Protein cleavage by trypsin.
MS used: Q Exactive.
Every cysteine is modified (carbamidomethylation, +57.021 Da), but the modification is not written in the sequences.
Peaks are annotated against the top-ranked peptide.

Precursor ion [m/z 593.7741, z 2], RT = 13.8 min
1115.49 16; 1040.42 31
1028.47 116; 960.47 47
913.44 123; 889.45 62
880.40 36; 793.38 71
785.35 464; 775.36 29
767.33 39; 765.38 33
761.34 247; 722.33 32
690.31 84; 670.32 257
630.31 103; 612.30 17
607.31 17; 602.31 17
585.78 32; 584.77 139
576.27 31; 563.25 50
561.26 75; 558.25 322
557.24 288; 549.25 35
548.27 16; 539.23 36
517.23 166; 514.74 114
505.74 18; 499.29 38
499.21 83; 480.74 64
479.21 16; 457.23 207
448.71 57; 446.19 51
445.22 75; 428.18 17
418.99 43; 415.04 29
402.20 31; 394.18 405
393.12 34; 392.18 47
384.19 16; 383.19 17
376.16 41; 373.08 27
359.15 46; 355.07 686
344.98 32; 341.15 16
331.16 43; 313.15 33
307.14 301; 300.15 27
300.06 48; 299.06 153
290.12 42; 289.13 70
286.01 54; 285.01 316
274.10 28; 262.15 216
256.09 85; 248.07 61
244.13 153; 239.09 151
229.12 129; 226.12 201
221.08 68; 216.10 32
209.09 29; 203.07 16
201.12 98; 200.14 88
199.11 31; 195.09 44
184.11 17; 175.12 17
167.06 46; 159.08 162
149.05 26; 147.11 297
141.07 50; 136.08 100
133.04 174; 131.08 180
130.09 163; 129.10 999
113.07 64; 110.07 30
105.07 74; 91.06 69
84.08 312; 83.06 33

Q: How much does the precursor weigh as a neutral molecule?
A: The expression (m/z − 1.00728) × 2 evaluates to 1185.534 Da.

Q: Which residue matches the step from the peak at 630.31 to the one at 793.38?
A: Between the peaks lies a gap of 163.07, matching tyrosine (Y), for which the residue mass is 163.06.

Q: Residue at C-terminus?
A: K (lysine).

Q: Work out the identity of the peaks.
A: 147.11 [y1]; 307.14 [y2]; 394.18 [y3]; 557.24 [y4]; 670.32 [y5]; 785.35 [y6]; 913.44 [y7]; 457.23 [y7^2]; 1028.47 [y8]; 514.74 [y8^2]; 558.25 [y9^2]; 159.08 [b2]; 274.10 [b3]; 402.20 [b4]; 517.23 [b5]; 630.31 [b6]; 793.38 [b7]; 880.40 [b8]; 129.10 [y1-H2O]; 130.09 [y1-NH3]; 289.13 [y2-H2O]; 290.12 [y2-NH3]; 376.16 [y3-H2O]; 539.23 [y4-H2O]; 767.33 [y6-H2O]; 448.71 [y7-NH3^2]; 505.74 [y8-H2O^2]; 549.25 [y9-H2O^2]; 141.07 [b2-H2O]; 256.09 [b3-H2O]; 384.19 [b4-H2O]; 499.21 [b5-H2O]; 612.30 [b6-H2O]; 775.36 [b7-H2O]; 131.08 [a2]; 602.31 [a6]; 765.38 [a7]; 584.77 [p-H2O^2]; 201.12 [int. DL-CO]; 203.07 [int. SD]; 229.12 [int. DL]; 244.13 [int. DK]; 248.07 [int. SC]; 313.15 [int. SDK-H2O]; 331.16 [int. SDK]; 392.18 [int. DLY]; 446.19 [int. SDKD]; 479.21 [int. DLYS]; 84.08 [Imm-K-NH3]; 133.04 [Imm-C(cam)]; 136.08 [Imm-Y]

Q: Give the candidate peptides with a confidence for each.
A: ASDKDLYSCK
Reliability: 99%

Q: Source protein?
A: DNA-directed RNA polymerase subunit beta (rpoB, Q0RRT0), residues 170 to 179.

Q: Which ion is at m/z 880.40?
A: m/z 880.40 corresponds to b8, i.e. the first 8 residues (ASDKDLYS), charge 1+.

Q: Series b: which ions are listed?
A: b2, b3, b4, b5, b6, b7 and b8.

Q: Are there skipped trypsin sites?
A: Total missed: 1 (after K4).